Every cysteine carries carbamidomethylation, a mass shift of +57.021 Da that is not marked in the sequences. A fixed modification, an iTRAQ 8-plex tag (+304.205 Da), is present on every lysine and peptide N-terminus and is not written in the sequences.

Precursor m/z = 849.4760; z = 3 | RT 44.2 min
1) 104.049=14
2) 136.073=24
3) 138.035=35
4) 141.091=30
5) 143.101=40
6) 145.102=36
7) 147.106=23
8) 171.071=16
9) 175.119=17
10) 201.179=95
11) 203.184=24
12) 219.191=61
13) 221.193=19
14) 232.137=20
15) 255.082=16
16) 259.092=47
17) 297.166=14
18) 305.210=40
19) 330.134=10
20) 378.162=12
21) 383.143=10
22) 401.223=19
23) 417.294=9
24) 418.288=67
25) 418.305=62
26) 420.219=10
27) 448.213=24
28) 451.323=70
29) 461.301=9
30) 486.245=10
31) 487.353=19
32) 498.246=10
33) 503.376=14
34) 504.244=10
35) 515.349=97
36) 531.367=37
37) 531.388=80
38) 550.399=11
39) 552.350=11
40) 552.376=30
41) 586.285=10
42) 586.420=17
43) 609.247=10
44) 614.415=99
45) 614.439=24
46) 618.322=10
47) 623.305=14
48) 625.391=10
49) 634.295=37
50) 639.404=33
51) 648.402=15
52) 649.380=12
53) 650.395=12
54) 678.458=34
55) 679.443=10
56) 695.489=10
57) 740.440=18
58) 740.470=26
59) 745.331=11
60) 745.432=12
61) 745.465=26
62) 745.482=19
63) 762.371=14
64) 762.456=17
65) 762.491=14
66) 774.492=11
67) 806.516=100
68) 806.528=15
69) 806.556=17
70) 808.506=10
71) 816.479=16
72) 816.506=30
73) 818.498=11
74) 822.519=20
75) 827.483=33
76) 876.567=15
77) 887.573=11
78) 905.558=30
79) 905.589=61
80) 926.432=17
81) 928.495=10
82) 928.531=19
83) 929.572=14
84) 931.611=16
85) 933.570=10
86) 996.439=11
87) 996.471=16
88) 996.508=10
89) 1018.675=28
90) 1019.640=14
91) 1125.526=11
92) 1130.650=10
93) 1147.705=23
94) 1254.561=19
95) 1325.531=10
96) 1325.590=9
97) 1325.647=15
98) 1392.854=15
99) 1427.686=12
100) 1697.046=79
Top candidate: LIFQVIENNDGATSTSTK (high, 99%)
Mods: only the fixed ones; Formula: C97[13C]14H184N28[15N]2O37; Bond coverage: 13 of 17; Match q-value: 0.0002; Protein match: Bet v I/Major latex protein domain-containing protein (Ahy_B08g090255, A0A444XZY2); Species: Arachis hypogaea; Observed mass: 2545.406 Da; Stretches of unproven order: N8-A12
Peak identities:
- 451.323: y(1)
- 552.376: y(2)
- 639.404: y(3)
- 740.440: y(4)
- 827.483: y(5)
- 928.531: y(6)
- 418.305: b(1)
- 531.388: b(2)
- 678.458: b(3)
- 806.516: b(4)
- 905.589: b(5)
- 1018.675: b(6)
- 1147.705: b(7)
- 887.573: b(5)-H2O

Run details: The sample derives from Arachis hypogaea. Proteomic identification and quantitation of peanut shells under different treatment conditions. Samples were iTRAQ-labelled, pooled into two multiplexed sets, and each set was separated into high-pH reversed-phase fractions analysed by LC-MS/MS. Proteins were cut into peptides with trypsin. Instrument for these spectra: TripleTOF 5600.